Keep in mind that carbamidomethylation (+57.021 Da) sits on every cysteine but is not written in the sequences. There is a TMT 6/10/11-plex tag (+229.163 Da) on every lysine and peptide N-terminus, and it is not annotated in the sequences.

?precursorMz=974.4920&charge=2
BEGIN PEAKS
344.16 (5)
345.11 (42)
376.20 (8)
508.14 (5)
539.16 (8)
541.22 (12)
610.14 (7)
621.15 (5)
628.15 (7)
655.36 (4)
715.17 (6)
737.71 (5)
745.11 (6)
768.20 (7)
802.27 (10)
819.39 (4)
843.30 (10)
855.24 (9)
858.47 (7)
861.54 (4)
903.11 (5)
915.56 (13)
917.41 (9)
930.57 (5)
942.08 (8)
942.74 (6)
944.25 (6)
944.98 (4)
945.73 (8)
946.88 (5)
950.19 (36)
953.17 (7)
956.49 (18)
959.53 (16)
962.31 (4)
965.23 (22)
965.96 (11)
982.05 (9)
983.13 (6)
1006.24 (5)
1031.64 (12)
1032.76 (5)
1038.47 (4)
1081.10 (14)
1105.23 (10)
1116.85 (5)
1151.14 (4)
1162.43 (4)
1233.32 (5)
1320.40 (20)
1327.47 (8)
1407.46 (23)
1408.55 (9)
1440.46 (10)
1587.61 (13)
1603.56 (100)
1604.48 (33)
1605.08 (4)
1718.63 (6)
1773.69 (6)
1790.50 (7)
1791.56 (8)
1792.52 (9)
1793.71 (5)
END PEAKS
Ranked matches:
* DPVSSQYSSFLFWR (99%)
Modifications: only the fixed ones
Chemical formula: C89[13C]4H131N20[15N]O25
Calculated mass: 1946.9730 Da
Error: -1.8 ppm
Matched intensity: 56%
Cleavages seen: 12 of 13
Taxon: Mus musculus
Order not fixed by the main ion series: P2-V3
Assigned peaks: 345.11 b1, 508.14 y3, 541.22 b3, 610.14 b4-H2O, 621.15 y4, 628.15 b4, 715.17 b5, 768.20 y5, 802.27 y13++, 843.30 b6, 855.24 y6, 965.23 precursor-H2O++, 1006.24 b7, 1105.23 y8, 1162.43 b9-H2O, 1233.32 y9, 1320.40 y10, 1327.47 b10, 1407.46 y11, 1408.55 y11 isotope, 1440.46 b11, 1587.61 b12, 1603.56 y13, 1604.48 y13 isotope, 1773.69 b13

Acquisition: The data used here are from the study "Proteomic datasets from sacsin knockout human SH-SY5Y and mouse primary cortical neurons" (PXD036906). Taxonomy: Mus musculus. Protein cleavage by trypsin. Ions fragmented via CID. Fragments were measured at unit resolution, so match them within 0.5 m/z.